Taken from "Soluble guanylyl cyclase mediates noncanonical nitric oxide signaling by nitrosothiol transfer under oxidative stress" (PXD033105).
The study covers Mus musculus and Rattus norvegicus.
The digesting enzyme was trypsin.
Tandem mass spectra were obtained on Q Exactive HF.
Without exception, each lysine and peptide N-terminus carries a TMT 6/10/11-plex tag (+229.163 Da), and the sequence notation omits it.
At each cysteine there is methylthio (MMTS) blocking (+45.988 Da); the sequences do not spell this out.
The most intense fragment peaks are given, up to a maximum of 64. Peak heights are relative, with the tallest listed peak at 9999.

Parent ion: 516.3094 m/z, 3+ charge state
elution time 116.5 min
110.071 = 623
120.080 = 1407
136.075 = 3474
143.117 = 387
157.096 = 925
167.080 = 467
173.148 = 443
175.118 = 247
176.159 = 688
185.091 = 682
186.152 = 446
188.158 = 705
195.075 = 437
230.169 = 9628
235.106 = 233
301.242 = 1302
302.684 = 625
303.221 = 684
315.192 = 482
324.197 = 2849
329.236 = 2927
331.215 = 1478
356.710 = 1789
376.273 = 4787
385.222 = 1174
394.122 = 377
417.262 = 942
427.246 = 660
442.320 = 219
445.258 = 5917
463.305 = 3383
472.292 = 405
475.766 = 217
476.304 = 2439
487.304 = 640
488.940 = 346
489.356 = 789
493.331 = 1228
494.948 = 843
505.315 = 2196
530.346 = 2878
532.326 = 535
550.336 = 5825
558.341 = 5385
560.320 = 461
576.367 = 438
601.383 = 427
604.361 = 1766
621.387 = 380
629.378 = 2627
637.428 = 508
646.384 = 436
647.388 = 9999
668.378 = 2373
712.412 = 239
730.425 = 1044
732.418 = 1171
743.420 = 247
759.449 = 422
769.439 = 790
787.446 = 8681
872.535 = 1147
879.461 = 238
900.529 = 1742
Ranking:
#1 TNLATGLPSSK (50%)
#2 TNLATGIPSSK (50%)
I/L variants: identical fragment masses.
Annotation for the leading candidate: y4 at 647.39; intact tag at 230.17; b6 at 787.45; b2 at 445.26; y3 at 550.34; b3 at 558.34; y1 at 376.27; y2 at 463.31; a3 at 530.35; y4++ at 324.20; b4 at 629.38; b7 at 900.53; b1 at 331.22; a7 at 872.54; b5 at 730.43; a2 at 417.26; internal PS-CO at 157.10; b6-H2O at 769.44; a1 at 303.22; internal PS at 185.09; b2-H2O at 427.25; y3-H2O at 532.33; y4-H2O++ at 315.19; internal PS-H2O at 167.08; a4 at 601.38; a6 at 759.45; b5-H2O at 712.41